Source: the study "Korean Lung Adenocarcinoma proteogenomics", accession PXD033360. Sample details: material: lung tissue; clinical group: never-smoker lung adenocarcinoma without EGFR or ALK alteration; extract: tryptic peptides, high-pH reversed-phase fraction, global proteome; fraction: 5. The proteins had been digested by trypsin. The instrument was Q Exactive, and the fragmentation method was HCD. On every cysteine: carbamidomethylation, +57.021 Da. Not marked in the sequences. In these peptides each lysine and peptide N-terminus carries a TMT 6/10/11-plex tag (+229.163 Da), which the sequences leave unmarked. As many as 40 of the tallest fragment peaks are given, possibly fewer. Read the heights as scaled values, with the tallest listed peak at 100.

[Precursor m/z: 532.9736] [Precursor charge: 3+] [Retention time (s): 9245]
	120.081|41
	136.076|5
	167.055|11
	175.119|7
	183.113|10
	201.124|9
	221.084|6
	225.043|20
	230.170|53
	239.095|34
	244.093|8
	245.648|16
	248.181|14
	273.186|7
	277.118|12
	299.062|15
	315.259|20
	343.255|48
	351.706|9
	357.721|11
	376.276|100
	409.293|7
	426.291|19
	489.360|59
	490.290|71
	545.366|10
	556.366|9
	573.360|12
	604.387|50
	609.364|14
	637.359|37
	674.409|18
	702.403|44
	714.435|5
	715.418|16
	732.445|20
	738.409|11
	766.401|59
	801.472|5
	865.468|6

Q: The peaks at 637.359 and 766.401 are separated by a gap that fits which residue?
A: Gap 129.042: glutamate (E), residue mass 129.043.

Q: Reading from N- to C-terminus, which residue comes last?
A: Lysine, K.

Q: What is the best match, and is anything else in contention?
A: IM(+15.99)FEVQDLK
P(correct): 0.99

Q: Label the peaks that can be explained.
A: [(120.081, "imm. F"), (230.170, "tag ion"), (244.093, "int. QD"), (277.118, "int. FE"), (315.259, "a1"), (343.255, "b1"), (357.721, "y4-H2O^2"), (376.276, "y1"), (426.291, "b2-CH4SO"), (489.360, "y2"), (490.290, "b2"), (573.360, "b3-CH4SO"), (604.387, "y3"), (609.364, "a3"), (637.359, "b3"), (702.403, "b4-CH4SO"), (714.435, "y4-H2O"), (715.418, "y4-NH3"), (732.445, "y4"), (738.409, "a4"), (766.401, "b4"), (801.472, "b5-CH4SO"), (865.468, "b5")]

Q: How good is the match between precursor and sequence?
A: Calculated m/z: 532.9739; error: -0.6 ppm.